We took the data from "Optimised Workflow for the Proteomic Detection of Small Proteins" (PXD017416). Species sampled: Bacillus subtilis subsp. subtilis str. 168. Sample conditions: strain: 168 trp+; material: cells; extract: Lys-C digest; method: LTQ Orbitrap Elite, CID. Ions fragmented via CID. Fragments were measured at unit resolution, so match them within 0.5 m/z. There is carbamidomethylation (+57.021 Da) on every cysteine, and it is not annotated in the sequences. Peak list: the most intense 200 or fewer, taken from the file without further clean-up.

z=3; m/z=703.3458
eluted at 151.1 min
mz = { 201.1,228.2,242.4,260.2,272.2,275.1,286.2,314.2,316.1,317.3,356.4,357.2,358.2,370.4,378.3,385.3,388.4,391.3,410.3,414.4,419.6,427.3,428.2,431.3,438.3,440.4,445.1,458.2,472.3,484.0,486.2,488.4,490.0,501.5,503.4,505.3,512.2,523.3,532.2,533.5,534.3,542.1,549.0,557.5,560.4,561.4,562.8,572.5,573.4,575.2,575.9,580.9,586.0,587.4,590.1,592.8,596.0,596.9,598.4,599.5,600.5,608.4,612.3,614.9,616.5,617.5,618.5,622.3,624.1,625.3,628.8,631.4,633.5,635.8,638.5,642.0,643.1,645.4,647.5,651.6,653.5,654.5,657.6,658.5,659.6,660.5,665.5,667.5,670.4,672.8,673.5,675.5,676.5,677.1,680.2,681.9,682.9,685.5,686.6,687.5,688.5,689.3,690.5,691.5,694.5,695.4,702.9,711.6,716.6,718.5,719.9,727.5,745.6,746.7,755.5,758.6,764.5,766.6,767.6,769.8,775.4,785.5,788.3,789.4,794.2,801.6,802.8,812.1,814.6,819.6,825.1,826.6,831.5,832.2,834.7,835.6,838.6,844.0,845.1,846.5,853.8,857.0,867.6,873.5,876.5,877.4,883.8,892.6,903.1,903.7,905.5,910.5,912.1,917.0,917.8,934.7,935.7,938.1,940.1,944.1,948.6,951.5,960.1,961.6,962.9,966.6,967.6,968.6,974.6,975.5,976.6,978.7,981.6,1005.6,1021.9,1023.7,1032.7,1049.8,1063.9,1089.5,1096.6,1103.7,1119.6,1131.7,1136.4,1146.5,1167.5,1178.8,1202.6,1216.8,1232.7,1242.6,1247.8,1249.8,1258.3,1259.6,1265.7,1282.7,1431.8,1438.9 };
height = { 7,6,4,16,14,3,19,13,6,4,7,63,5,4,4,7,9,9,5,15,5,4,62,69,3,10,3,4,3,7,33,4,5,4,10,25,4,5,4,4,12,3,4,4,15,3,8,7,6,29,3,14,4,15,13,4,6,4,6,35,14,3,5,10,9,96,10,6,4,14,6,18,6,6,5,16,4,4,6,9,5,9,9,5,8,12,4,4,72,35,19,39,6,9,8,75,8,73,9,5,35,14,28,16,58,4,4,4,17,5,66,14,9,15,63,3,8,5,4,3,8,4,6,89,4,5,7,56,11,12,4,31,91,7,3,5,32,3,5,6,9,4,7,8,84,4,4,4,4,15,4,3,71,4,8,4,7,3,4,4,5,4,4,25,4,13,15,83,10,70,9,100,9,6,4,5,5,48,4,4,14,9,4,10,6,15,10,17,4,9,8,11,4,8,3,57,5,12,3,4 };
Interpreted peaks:
260.2 y2 +LK
391.3 y3 +M
505.3 y4 +N
675.5 y6 +GL
838.6 y7 +Y
967.6 y8 +E
1096.6 y9 +E
1167.5 y10 +A
1282.7 y11 +D
642.0 y11++
719.9 y13++ +GV
755.5 y14++ +A
812.1 y15++ +I
876.5 y16++ +E
912.1 y17++ +A
968.6 y18++ +L
286.2 b2 +(carb)-EL
357.2 b3 +A
486.2 b4 +E
599.5 b5 +I
670.4 b6 +A
727.5 b7 +G
981.6 b18++
358.2 b3 13C
600.5 b5 13C
676.5 y6 13C
Peptide candidates:
  (carb)-ELAEIAGVDAEEYGLNMLK - 0.90
Modified residues: carbamylation on the N-terminus; Chemical formula: C91H146N22O33S; Mass error: +0.6 ppm; Explained intensity: 29%; Observed mass: 2107.016 Da